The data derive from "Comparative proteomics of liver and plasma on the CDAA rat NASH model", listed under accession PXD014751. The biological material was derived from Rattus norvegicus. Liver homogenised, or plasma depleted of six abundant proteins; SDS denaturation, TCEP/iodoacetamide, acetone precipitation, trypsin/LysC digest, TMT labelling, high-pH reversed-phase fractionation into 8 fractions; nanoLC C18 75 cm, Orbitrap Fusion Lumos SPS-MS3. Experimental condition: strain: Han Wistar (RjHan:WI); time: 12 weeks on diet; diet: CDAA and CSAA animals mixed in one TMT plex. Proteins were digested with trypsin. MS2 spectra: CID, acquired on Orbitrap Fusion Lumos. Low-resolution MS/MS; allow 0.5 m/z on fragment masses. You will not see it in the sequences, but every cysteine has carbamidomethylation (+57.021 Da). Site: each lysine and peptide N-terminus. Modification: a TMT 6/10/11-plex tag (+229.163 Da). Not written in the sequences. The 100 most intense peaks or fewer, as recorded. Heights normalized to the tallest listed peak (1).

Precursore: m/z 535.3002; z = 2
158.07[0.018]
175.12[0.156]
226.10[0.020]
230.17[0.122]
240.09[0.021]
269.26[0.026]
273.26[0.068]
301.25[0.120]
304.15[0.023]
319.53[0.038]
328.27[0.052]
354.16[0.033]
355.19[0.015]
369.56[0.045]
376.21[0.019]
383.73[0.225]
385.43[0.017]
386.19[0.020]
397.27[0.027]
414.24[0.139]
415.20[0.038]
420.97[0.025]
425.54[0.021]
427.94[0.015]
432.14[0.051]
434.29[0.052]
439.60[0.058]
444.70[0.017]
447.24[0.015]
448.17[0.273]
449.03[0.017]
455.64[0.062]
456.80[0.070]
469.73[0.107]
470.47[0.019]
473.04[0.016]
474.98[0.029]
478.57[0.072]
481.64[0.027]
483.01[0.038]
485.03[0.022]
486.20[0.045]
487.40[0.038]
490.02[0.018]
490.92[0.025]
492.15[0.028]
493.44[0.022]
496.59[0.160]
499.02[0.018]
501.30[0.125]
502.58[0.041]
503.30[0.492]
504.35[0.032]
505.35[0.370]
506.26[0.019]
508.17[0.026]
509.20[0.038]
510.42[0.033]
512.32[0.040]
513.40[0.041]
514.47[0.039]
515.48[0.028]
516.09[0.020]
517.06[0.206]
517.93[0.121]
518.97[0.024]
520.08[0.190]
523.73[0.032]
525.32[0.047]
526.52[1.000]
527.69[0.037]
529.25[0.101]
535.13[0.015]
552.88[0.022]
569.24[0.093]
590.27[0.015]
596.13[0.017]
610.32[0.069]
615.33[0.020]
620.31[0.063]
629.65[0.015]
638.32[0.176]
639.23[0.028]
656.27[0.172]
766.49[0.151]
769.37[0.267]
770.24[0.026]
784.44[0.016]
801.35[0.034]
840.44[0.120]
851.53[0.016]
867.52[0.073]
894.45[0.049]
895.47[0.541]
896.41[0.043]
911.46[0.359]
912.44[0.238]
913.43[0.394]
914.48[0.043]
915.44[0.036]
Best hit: ALSHQER [0.98]
Modified residues: only the fixed ones | Calculated monoisotopic mass: 1068.5879 Da | Mass error: -1.9 ppm | Explained intensity: 39% | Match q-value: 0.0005 | Precursor neutral mass: 1068.586 Da | Cleavage: one end was not made by the enzyme | Stretches of unproven order: none
Annotated peaks: 175.12 (y1), 304.15 (y2), 432.14 (y3), 569.24 (y4), 656.27 (y5), 769.37 (y6), 301.25 (b1), 414.24 (b2), 501.30 (b3), 638.32 (b4), 766.49 (b5), 383.73 (b5++), 895.47 (b6), 620.31 (b4-H2O), 273.26 (a1), 526.52 (precursor-H2O++), 770.24 (y6 iso1), 896.41 (b6 iso1)